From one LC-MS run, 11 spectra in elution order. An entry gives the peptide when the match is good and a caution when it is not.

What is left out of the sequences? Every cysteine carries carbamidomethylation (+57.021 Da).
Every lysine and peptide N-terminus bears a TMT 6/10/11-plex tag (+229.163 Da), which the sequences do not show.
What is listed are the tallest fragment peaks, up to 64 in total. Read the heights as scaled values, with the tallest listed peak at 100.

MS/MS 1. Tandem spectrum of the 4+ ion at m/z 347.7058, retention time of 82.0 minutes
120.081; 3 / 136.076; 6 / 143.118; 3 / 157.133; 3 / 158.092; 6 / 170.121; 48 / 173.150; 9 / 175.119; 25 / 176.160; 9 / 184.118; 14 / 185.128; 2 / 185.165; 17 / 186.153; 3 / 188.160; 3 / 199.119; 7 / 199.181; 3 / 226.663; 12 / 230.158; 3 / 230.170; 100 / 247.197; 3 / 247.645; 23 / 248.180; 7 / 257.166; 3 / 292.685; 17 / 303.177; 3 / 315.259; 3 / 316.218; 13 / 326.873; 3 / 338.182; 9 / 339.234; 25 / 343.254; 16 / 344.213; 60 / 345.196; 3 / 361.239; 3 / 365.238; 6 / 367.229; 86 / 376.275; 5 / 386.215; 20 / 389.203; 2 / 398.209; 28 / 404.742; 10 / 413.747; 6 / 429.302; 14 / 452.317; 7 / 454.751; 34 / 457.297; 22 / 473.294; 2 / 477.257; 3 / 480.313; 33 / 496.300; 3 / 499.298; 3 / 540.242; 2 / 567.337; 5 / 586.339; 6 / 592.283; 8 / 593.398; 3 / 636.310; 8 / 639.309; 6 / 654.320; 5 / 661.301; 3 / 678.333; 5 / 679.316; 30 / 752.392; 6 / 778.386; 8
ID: HILVSDRYR, confident
Theoretical neutral mass: 1386.7935 Da | Explained intensity: 54% | Source protein: Carbohydrate sulfotransferase 14 (CHST14, Q8NCH0) | Position in protein: 140-148 | Order not shown by the fragments: V4-D6
What each peak is: 136.076 [immonium Y], 158.092 [y1-17], 175.119 [y1], 184.118 [b1^2+], 230.170 [whole tag], 247.645 [y3^2+], 338.182 [y2], 339.234 [a1], 367.229 [b1], 389.203 [y6-18^2+], 398.209 [y6^2+], 452.317 [a2], 454.751 [y7^2+], 477.257 [y3-17], 480.313 [b2], 592.283 [y4-17], 593.398 [b3], 678.333 [y5-18], 679.316 [y5-17], 778.386 [y6-17]

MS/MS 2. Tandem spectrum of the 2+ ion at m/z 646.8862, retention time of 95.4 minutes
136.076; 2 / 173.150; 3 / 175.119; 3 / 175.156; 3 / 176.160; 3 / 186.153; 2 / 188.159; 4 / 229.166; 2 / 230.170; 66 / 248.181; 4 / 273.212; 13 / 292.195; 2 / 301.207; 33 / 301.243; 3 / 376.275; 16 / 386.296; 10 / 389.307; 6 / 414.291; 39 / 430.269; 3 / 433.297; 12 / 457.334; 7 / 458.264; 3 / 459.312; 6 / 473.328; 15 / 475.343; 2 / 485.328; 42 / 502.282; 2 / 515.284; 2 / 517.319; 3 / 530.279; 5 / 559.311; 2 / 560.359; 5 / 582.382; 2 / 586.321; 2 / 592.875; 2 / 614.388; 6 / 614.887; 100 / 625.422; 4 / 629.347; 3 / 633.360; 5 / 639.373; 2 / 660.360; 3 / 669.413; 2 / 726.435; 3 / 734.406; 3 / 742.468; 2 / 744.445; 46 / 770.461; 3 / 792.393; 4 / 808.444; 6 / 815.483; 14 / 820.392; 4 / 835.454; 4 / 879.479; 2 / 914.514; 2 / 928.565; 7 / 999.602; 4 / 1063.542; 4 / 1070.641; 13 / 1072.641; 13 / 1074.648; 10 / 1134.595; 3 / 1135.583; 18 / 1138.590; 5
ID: ALNLEM(+15.99)K, doubtful; alternatively ALQVM(+15.99)EK, doubtful
The evidence is split between these peptides.
What each peak is, taking the likeliest candidate: 230.170 [whole tag], 273.212 [a1], 301.207 [b1], 376.275 [y1], 386.296 [a2], 414.291 [b2], 459.312 [y2-64], 614.887 [parent-64^2+], 742.468 [a5], 770.461 [b5], 815.483 [y5-64], 879.479 [y5], 928.565 [y6-64]

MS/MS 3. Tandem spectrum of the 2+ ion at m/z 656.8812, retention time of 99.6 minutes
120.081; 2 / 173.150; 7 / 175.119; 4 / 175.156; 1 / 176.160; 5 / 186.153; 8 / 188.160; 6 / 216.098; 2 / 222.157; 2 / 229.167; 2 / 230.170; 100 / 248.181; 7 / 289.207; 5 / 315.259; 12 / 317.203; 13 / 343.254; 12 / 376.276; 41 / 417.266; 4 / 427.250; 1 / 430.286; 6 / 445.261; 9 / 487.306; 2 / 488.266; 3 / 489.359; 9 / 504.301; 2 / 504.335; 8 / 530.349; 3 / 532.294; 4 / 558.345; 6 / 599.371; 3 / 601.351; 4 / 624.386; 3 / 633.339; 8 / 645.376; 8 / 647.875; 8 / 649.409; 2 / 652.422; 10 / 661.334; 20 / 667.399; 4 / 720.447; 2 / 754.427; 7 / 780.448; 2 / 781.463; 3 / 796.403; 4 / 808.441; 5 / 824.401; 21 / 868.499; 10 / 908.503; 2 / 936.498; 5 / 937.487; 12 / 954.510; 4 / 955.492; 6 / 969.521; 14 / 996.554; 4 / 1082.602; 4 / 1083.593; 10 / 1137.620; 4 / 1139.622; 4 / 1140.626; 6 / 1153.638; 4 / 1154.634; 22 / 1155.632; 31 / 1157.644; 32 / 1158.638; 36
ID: SQSEYLK, confident
Theoretical neutral mass: 1311.7440 Da | Explained intensity: 47% | Source protein: Golgin subfamily A member 4 (GOLGA4, Q13439) | Position in protein: 518-524 | Order not shown by the fragments: none
What each peak is: 230.170 [whole tag], 289.207 [a1], 317.203 [b1], 376.276 [y1], 417.266 [a2], 427.250 [b2-18], 445.261 [b2], 489.359 [y2], 504.301 [a3], 532.294 [b3], 633.339 [a4], 647.875 [parent-18^2+], 652.422 [y3], 661.334 [b4], 781.463 [y4], 796.403 [a5], 824.401 [b5], 868.499 [y5], 937.487 [b6], 996.554 [y6]

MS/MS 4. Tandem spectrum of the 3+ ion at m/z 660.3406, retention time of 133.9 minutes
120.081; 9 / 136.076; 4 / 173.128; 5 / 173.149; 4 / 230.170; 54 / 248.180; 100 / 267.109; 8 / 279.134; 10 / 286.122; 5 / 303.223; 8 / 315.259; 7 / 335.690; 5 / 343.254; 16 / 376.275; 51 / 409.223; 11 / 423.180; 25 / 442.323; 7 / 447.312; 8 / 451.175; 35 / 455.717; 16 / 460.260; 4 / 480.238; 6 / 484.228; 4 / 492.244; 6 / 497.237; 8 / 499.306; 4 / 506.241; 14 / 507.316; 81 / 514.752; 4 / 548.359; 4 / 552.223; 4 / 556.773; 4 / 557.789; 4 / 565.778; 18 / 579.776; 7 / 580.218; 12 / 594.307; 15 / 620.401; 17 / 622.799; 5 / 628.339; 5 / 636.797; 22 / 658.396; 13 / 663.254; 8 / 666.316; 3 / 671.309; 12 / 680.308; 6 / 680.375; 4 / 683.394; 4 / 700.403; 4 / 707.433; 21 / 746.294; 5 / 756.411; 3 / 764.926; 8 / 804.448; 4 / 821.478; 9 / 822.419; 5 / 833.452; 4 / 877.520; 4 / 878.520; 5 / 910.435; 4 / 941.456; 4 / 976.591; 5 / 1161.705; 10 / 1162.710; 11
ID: unassigned

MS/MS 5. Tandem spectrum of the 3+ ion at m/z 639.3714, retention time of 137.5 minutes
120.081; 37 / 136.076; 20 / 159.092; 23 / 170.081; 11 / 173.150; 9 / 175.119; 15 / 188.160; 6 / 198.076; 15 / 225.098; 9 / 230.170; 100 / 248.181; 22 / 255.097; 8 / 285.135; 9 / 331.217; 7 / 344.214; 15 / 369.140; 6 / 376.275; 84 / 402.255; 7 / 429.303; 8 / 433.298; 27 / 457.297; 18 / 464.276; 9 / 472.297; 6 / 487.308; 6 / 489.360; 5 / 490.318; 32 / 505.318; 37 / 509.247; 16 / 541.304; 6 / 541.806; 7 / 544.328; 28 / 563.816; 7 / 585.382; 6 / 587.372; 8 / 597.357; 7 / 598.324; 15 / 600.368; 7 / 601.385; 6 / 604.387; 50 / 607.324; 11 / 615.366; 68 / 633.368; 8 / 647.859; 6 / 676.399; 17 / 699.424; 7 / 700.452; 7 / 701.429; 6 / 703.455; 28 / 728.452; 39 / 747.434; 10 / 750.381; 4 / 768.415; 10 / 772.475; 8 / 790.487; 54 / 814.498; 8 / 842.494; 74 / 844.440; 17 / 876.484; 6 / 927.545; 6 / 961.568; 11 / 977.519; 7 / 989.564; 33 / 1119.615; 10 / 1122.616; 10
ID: NISAINFHSVVEK, confident
Theoretical neutral mass: 1915.0933 Da | Explained intensity: 69% | Source protein: Protein TASOR (TASOR, Q9UK61) | Position in protein: 544-556 | Order not shown by the fragments: none
What each peak is: 120.081 [immonium F], 225.098 [internal-HS], 230.170 [whole tag], 285.135 [internal-FH], 344.214 [b1], 376.275 [y1], 429.303 [a2], 457.297 [b2], 464.276 [y6^2+], 487.308 [y2-18], 505.318 [y2], 544.328 [b3], 563.816 [b8^2+], 587.372 [a4], 597.357 [b4-18], 598.324 [b9-18^2+], 604.387 [y3], 607.324 [b9^2+], 615.366 [b4], 633.368 [parent-18^3+], 647.859 [b10-18^2+], 700.452 [a5], 703.455 [y4], 728.452 [b5], 772.475 [y5-18], 790.487 [y5], 814.498 [a6], 842.494 [b6], 927.545 [y6], 961.568 [a7], 989.564 [b7]

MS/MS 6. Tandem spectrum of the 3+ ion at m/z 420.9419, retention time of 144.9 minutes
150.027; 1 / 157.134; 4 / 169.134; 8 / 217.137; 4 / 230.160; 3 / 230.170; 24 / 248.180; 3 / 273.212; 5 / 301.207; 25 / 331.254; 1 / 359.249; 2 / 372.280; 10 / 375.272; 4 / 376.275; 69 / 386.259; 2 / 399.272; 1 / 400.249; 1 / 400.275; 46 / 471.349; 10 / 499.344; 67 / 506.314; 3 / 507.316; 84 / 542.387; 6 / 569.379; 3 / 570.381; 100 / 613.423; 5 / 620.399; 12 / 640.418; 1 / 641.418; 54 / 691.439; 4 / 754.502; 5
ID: AVVAALMK, confident
Theoretical neutral mass: 1259.8041 Da | Explained intensity: 93% | Source protein: Signal recognition particle receptor subunit alpha (SRPRA, P08240) | Position in protein: 630-637 | Order not shown by the fragments: none
What each peak is: 230.170 [whole tag], 273.212 [a1], 301.207 [b1], 359.249 [y1-17], 372.280 [a2], 376.275 [y1], 400.275 [b2], 471.349 [a3], 499.344 [b3], 507.316 [y2], 542.387 [a4], 570.381 [b4], 613.423 [a5], 620.399 [y3], 641.418 [b5], 691.439 [y4], 754.502 [b6]

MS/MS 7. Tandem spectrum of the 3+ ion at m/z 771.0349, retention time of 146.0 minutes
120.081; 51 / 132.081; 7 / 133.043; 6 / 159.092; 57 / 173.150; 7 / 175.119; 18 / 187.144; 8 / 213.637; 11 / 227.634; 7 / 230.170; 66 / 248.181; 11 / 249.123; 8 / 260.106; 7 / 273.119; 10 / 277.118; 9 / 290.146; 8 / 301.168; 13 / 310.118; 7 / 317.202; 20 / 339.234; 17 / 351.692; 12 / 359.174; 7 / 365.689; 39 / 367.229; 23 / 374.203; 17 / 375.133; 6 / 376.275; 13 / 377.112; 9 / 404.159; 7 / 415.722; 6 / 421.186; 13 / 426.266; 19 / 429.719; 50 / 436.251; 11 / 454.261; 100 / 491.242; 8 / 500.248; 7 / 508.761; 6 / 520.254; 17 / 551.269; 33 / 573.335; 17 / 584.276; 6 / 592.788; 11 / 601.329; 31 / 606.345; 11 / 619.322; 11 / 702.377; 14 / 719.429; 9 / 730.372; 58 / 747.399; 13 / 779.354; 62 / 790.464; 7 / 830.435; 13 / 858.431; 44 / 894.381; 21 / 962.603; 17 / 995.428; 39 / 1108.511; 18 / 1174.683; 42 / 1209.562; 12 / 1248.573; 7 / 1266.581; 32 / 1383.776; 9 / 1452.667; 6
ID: no peptide assigned

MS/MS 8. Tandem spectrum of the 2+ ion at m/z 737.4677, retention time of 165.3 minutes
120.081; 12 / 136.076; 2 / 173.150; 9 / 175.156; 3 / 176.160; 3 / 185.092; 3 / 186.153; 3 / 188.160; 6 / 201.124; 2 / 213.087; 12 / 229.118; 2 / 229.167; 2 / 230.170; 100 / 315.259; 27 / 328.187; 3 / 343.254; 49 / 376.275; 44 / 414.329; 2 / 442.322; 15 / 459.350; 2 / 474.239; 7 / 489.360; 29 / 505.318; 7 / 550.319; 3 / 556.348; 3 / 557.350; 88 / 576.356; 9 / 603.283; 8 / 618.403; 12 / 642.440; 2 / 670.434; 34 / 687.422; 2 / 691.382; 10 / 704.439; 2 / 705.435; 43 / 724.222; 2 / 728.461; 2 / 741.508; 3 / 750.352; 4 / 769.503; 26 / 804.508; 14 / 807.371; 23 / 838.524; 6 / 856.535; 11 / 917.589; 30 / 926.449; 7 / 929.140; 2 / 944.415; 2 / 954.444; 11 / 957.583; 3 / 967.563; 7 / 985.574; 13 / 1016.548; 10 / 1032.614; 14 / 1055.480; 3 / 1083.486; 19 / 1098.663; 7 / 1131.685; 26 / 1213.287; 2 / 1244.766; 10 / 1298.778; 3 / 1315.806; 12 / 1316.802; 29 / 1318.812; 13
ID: IVDLVSELK, confident
Theoretical neutral mass: 1472.9220 Da | Explained intensity: 71% | Source protein: Kallistatin (SERPINA4, P29622) | Position in protein: 194-202 | Order not shown by the fragments: none
What each peak is: 201.124 [internal-DL-28], 229.118 [internal-DL], 230.170 [whole tag], 315.259 [a1], 328.187 [internal-VDL], 343.254 [b1], 376.275 [y1], 414.329 [a2], 442.322 [b2], 489.360 [y2], 557.350 [b3], 618.403 [y3], 642.440 [a4], 670.434 [b4], 687.422 [y4-18], 705.435 [y4], 728.461 [parent-18^2+], 741.508 [a5], 769.503 [b5], 804.508 [y5], 838.524 [b6-18], 856.535 [b6], 917.589 [y6], 957.583 [a7], 967.563 [b7-18], 985.574 [b7], 1032.614 [y7], 1098.663 [b8], 1131.685 [y8]

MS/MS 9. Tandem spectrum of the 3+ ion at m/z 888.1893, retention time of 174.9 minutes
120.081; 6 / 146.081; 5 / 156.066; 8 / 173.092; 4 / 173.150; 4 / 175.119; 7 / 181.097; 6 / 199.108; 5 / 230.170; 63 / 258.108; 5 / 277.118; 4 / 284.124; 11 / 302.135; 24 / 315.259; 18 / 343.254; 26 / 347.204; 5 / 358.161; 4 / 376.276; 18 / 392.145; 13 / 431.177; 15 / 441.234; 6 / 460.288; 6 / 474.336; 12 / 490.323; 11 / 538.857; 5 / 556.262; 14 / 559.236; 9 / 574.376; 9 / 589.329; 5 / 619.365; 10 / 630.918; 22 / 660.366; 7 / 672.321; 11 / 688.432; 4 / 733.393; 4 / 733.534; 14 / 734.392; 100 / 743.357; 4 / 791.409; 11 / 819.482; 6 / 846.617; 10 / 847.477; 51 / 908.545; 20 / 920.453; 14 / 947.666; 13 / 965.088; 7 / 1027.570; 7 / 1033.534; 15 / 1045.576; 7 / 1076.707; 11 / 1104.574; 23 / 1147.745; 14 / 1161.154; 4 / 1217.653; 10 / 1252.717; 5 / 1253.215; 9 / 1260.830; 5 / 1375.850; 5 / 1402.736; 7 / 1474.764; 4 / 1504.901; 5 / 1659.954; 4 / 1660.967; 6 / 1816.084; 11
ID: IFEDIPTLEDLAETLKK, confident
Theoretical neutral mass: 2661.5449 Da | Explained intensity: 74% | Source protein: Gamma-interferon-inducible protein 16 (IFI16, Q16666) | Position in protein: 68-84 | Order not shown by the fragments: P6-T7
What each peak is: 120.081 [immonium F], 181.097 [internal-PT-18], 199.108 [internal-PT], 230.170 [whole tag], 277.118 [internal-FE], 284.124 [internal-AET-18], 302.135 [internal-AET], 315.259 [a1], 343.254 [b1], 358.161 [internal-EDI], 376.276 [y1], 392.145 [internal-FED], 441.234 [internal-PTLE], 474.336 [y4^2+], 490.323 [b2], 538.857 [y5^2+], 556.262 [internal-PTLED], 574.376 [y6^2+], 619.365 [b3], 630.918 [y7^2+], 688.432 [y8^2+], 733.534 [y2], 734.392 [b4], 819.482 [a5], 846.617 [y3], 847.477 [b5], 908.545 [y12^2+], 947.666 [y4], 965.088 [y13^2+], 1027.570 [b7-18], 1045.576 [b7], 1076.707 [y5], 1147.745 [y6], 1260.830 [y7], 1375.850 [y8], 1402.736 [b10], 1504.901 [y9], 1816.084 [y12]

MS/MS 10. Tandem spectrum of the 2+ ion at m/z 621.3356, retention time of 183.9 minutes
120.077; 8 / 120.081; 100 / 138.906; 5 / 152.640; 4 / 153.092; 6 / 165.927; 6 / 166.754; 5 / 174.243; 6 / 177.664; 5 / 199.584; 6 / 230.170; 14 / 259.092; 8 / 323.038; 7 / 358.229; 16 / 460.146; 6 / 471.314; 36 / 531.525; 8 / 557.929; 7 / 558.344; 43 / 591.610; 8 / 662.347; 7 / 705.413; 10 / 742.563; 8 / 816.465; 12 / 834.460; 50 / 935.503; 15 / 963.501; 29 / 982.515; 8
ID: unknown

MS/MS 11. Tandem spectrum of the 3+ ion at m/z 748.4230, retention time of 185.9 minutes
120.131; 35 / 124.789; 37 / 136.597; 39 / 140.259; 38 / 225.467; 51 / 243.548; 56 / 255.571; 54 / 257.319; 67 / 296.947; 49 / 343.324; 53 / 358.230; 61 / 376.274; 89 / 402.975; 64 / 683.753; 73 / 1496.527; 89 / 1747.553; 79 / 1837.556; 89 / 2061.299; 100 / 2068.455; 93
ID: unknown

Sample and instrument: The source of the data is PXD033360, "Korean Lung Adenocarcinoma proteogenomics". organism=Homo sapiens. The sample: material: lung tissue; clinical group: never-smoker lung adenocarcinoma without EGFR or ALK alteration; extract: tryptic peptides, high-pH reversed-phase fraction, global proteome; fraction: 10. Enzyme used for proteolysis: trypsin. Acquired on Q Exactive with HCD.